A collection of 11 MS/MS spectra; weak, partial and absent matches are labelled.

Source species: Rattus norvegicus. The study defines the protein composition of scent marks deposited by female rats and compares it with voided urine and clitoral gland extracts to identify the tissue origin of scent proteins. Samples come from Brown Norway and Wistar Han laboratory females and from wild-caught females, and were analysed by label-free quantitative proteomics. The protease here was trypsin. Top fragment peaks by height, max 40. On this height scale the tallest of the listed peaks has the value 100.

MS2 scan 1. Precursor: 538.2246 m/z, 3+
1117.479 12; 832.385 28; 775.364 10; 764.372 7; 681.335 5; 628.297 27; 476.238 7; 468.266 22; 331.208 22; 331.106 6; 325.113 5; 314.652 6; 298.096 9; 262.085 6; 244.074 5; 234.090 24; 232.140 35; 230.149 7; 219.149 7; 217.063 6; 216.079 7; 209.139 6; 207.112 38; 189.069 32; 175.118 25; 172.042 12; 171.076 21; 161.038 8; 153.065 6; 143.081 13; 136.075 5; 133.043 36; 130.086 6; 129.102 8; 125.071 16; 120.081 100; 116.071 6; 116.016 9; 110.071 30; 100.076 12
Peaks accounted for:
m/z 175.12: y1
m/z 232.14: y2
m/z 331.21: y3
m/z 468.27: y4
m/z 628.30: y5
m/z 314.65: y5^2
m/z 775.36: y6
m/z 832.39: y7
m/z 1117.48: y10
m/z 262.09: b2
m/z 244.07: b2-H2O
m/z 331.11: b3-H2O
m/z 133.04: a1
m/z 234.09: a2
m/z 298.10: C(cam)H internal
m/z 110.07: H immonium
m/z 120.08: F immonium
Candidates:
1. C(cam)TSFD(-h2o)STGFC(cam)HVGR: more likely than not
2. C(cam)TSFDST(-h2o)GFC(cam)HVGR: less likely
3. C(cam)TSFDS(-h2o)TGFC(cam)HVGR: less likely

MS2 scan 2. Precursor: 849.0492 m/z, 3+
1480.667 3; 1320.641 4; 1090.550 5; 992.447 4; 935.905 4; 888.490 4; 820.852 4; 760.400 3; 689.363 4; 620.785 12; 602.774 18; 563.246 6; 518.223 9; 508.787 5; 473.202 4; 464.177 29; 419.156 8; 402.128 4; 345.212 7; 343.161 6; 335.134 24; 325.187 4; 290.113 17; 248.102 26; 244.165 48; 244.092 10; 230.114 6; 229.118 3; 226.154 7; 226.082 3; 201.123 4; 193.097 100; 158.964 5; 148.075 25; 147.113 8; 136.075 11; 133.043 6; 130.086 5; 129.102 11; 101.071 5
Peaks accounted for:
m/z 147.11: y1
m/z 244.17: y2
m/z 345.21: y3
m/z 689.36: y6
m/z 760.40: y7
m/z 888.49: y8
m/z 1090.55: y10
m/z 1320.64: y12
m/z 1480.67: y13
m/z 820.85: y14^2
m/z 335.13: b2
m/z 464.18: b3
m/z 563.25: b4
m/z 129.10: y1-H2O
m/z 130.09: y1-NH3
m/z 226.15: y2-H2O
m/z 193.10: a1
m/z 201.12: EV-CO internal
m/z 226.08: NE-H2O internal
m/z 229.12: EV internal
m/z 230.11: TQ internal
m/z 244.09: NE internal
m/z 343.16: NEV internal
m/z 101.07: Q immonium
m/z 133.04: C(cam) immonium
m/z 136.08: Y immonium
Candidates:
1. (cam)-YNEVLTQC(cam)C(cam)TESDKAAC(cam)LTPK: more likely than not

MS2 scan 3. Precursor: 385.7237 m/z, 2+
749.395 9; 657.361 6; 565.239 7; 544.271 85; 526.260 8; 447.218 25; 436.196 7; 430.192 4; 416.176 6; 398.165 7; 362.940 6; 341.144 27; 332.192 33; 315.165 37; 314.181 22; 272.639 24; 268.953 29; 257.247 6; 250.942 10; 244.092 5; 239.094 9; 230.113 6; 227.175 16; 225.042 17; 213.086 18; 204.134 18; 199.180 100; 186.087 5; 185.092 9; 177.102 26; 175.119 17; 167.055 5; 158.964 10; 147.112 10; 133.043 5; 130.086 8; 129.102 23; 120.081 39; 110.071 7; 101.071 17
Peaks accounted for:
m/z 147.11: y1
m/z 204.13: y2
m/z 332.19: y3
m/z 447.22: y4
m/z 544.27: y5
m/z 272.64: y5^2
m/z 657.36: y6
m/z 227.18: b2
m/z 129.10: y1-H2O
m/z 130.09: y1-NH3
m/z 314.18: y3-H2O
m/z 315.17: y3-NH3
m/z 430.19: y4-NH3
m/z 526.26: y5-H2O
m/z 199.18: a2
m/z 185.09: PD-CO internal
m/z 186.09: QG internal
m/z 213.09: PD internal
m/z 244.09: DQ internal
m/z 341.14: PDQ internal
m/z 398.17: PDQG internal
m/z 101.07: Q immonium
Candidates:
1. ILPDQGK: almost certain

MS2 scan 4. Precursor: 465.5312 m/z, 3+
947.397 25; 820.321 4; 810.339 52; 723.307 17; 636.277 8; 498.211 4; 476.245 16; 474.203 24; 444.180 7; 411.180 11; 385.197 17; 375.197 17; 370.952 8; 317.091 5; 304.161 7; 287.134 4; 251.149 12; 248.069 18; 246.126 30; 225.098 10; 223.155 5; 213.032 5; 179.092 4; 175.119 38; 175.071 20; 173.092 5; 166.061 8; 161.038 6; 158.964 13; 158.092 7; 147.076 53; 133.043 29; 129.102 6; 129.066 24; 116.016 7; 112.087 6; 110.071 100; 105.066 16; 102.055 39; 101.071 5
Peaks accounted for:
m/z 175.12: y1
m/z 304.16: y2
m/z 375.20: y3
m/z 476.25: y4
m/z 636.28: y5
m/z 723.31: y6
m/z 810.34: y7
m/z 947.40: y8
m/z 474.20: y8^2
m/z 175.07: b2
m/z 158.09: y1-NH3
m/z 287.13: y2-NH3
m/z 317.09: b3-H2O
m/z 147.08: a2
m/z 173.09: TA internal
m/z 223.16: IH-CO internal
m/z 225.10: HS internal
m/z 248.07: SC(cam) internal
m/z 251.15: IH internal
m/z 411.18: C(cam)IH internal
m/z 498.21: SC(cam)IH internal
m/z 102.06: E immonium
m/z 110.07: H immonium
m/z 112.09: R-NH3 immonium
m/z 133.04: C(cam) immonium
Candidates:
1. SSC(cam)IHSSC(cam)TAER: almost certain

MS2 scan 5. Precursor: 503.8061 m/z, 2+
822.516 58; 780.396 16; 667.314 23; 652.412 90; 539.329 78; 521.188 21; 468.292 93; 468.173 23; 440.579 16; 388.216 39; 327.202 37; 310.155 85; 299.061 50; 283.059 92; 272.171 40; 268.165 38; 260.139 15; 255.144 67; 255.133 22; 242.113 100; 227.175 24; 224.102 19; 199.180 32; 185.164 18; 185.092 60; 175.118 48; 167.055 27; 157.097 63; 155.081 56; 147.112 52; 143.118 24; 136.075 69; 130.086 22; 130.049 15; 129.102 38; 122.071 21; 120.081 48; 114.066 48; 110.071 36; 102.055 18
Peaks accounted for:
m/z 175.12: y1
m/z 272.17: y2
m/z 468.29: y4
m/z 652.41: y6
m/z 822.52: y8
m/z 185.09: b2
m/z 242.11: b3
m/z 255.14: y2-NH3
m/z 224.10: b3-H2O
m/z 157.10: a2
m/z 155.08: PG internal
m/z 199.18: LL-CO internal
m/z 227.18: LL internal
m/z 268.17: PGL internal
Candidates:
1. SPGLLAPVPR: almost certain

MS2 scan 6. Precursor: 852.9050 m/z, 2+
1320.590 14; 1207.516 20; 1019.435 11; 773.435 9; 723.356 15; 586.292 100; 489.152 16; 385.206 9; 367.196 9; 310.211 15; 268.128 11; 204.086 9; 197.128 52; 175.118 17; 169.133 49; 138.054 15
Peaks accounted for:
m/z 175.12: y1
m/z 586.29: y5
m/z 1019.44: y10
m/z 1207.52: y12
m/z 1320.59: y13
m/z 385.21: b4
m/z 268.13: b3-H2O
m/z 367.20: b4-H2O
m/z 169.13: PV-CO internal
m/z 197.13: PV internal
m/z 310.21: PVI internal
Candidates:
1. STPVISTSGSSDPGQER: highly likely

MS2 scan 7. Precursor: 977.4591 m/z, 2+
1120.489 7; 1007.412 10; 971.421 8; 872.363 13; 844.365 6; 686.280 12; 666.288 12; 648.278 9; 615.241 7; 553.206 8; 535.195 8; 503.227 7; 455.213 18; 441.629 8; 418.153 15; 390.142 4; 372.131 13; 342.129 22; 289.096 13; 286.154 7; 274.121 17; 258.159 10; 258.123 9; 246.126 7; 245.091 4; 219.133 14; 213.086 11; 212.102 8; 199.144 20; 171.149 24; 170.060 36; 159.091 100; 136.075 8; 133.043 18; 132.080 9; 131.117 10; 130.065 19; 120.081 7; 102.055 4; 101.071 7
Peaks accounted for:
m/z 219.13: y2
m/z 274.12: b2
m/z 503.23: b4
m/z 666.29: b5
m/z 1007.41: b8
m/z 1120.49: b9
m/z 102.06: y1-H2O
m/z 648.28: b5-H2O
m/z 246.13: a2
m/z 342.13: PDE internal
m/z 372.13: C(cam)QT-H2O internal
m/z 390.14: C(cam)QT internal
m/z 418.15: C(cam)AW internal
m/z 455.21: PDEI internal
m/z 553.21: C(cam)QTY internal
m/z 615.24: PDEIC(cam) internal
m/z 686.28: PDEIC(cam)A internal
m/z 101.07: Q immonium
m/z 133.04: C(cam) immonium
m/z 136.08: Y immonium
m/z 159.09: W immonium
Candidates:
1. IC(cam)QTYPDEIC(cam)AWVVVT: highly likely

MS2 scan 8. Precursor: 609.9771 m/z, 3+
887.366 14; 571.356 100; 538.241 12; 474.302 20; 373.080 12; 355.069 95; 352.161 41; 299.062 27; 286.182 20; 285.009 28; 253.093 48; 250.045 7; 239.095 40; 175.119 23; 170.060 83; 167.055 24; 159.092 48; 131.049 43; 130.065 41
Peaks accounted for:
m/z 175.12: y1
m/z 474.30: y4
m/z 571.36: y5
m/z 286.18: y5^2
m/z 253.09: b2
m/z 352.16: b3
m/z 538.24: b4
m/z 887.37: b7
m/z 159.09: W immonium
Candidates:
1. DHVWFSDWAIPSVIR: almost certain

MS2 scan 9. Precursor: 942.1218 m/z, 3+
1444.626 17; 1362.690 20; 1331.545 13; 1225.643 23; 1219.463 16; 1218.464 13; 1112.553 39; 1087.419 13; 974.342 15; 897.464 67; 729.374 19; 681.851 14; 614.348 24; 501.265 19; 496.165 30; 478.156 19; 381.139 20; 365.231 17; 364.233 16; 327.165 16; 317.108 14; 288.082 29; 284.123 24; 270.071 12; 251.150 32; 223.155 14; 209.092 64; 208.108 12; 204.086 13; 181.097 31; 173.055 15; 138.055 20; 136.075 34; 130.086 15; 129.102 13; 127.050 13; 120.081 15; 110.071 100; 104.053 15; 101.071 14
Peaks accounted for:
m/z 501.27: y5
m/z 614.35: y6
m/z 729.37: y7
m/z 897.46: y9
m/z 1112.55: y11
m/z 1225.64: y12
m/z 1362.69: y13
m/z 681.85: y13^2
m/z 129.10: y1-H2O
m/z 130.09: y1-NH3
m/z 208.11: b2-H2O
m/z 209.09: b2-NH3
m/z 381.14: b4-NH3
m/z 496.17: b5-NH3
m/z 974.34: b9-H2O
m/z 1087.42: b10-H2O
m/z 1218.46: b11-H2O
m/z 1331.55: b12-H2O
m/z 1444.63: b13-H2O
m/z 101.07: a1
m/z 173.06: GD internal
m/z 223.16: LH-CO internal
m/z 251.15: LH internal
m/z 284.12: PAD internal
m/z 288.08: GDD internal
m/z 317.11: SND internal
m/z 364.23: LLH internal
m/z 104.05: M immonium
m/z 110.07: H immonium
m/z 136.08: Y immonium
m/z 1219.46: b11-H2O iso1
Candidates:
1. QPGDDYSNDLMLLHLSQPADITD(-h2o)GVK: less likely
2. QPGDDYSNDLMLLHLSQPADIT(-h2o)DGVK: less likely

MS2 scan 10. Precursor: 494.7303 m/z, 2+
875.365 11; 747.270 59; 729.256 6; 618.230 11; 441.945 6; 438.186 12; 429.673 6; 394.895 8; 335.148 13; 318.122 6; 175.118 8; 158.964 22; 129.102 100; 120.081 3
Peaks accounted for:
m/z 175.12: y1
m/z 335.15: y2
m/z 618.23: y5
m/z 747.27: y6
m/z 875.37: y7
m/z 438.19: y7^2
m/z 318.12: y2-NH3
m/z 729.26: y6-H2O
m/z 429.67: y7-NH3^2
Candidates:
1. IKEN(-nh3)GEC(cam)R: more likely than not

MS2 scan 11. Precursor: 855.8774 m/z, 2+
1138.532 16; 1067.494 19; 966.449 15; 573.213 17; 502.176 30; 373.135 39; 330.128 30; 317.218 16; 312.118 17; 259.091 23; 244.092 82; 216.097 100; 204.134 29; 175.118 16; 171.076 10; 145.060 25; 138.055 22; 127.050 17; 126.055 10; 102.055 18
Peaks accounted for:
m/z 204.13: y2
m/z 317.22: y3
m/z 966.45: y9
m/z 1067.49: y10
m/z 1138.53: y11
m/z 244.09: b2
m/z 373.14: b3
m/z 502.18: b4
m/z 573.21: b5
m/z 145.06: a1
m/z 216.10: a2
m/z 259.09: EE internal
m/z 312.12: AEE-H2O internal
m/z 330.13: AEE internal
m/z 102.06: E immonium
Candidates:
1. (cam)-DAEEAATGEC(cam)TTTLGK: more likely than not